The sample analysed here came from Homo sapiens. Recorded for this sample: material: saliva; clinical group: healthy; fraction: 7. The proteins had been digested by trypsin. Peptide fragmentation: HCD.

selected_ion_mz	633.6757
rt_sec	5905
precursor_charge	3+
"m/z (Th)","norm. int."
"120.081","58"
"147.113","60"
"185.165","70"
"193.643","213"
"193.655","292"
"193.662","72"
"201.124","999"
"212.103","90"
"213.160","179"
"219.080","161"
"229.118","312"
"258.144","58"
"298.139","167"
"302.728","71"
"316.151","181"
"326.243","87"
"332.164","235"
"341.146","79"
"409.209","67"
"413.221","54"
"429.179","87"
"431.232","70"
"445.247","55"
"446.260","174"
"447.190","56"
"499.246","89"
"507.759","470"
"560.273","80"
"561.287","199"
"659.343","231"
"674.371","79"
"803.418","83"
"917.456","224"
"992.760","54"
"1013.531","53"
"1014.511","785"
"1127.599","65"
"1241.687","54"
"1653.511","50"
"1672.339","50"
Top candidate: DLSMIVLLPNEIDGLQ[Deamidated]K (99%)
Modified residues: deamidation on Q16
Theoretical neutral mass: 1898.0071 Da
Mass error: -0.9 ppm
Share of listed intensity explained: 83%
Bonds covered: 13 of 16
Precursor neutral mass: 1898.005 Da
Order not shown by the fragments: D1-L2, G14-Q16
Fragment ions: 201.124 = a2 | 1014.511 = y9 | 507.759 = y9²⁺ | 229.118 = b2 | 332.164 = internal LSM | 659.343 = b6 | 917.456 = y8 | 561.287 = y5 | 316.151 = b3 | 213.160 = internal IV | 446.260 = y4 | 298.139 = b3-H2O | 219.080 = internal SM | 212.103 = internal PN | 499.246 = y9-NH3²⁺ | 326.243 = internal IVL | 429.179 = b4-H2O | 803.418 = y7 | 560.273 = b5 | 674.371 = y6 | 341.146 = internal PNE | 431.232 = internal SMIV | 185.165 = internal IV-CO | 1127.599 = y10 | 147.113 = y1 | 258.144 = y2-H2O | 447.190 = b4 | 445.247 = internal LSMI